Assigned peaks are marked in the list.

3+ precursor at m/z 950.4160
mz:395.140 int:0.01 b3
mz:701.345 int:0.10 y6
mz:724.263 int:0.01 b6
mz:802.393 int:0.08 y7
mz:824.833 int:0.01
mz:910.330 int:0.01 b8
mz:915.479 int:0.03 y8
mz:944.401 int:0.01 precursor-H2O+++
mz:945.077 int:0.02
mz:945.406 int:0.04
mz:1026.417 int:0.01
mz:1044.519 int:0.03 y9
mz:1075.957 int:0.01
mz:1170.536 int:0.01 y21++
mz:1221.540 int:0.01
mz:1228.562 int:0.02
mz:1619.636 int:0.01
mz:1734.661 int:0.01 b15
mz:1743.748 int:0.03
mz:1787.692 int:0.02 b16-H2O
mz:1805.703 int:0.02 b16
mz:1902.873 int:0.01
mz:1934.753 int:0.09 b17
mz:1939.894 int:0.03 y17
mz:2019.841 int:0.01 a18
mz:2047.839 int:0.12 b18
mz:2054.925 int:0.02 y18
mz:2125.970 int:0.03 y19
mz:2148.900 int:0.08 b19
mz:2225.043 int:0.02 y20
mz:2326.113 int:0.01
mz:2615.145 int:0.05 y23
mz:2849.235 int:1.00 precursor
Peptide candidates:
* SFC[Carbamidomethyl]DDVADPVHC[Carbamidomethyl]TE[Methyl]SAELTPDNLDK | 0.80

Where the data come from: The sample was sourced from Phytophthora nicotianae. Sample details: material: zoospore cell body membrane fraction; time: zoospore stage; medium: V8 liquid medium, then 2% water agar for 7 days, zoospores released in water; extract: membrane-enriched (Mem-PER), SDS-PAGE gel band in-gel tryptic digest. The protease here was trypsin. What were the spectra measured on? timsTOF Pro.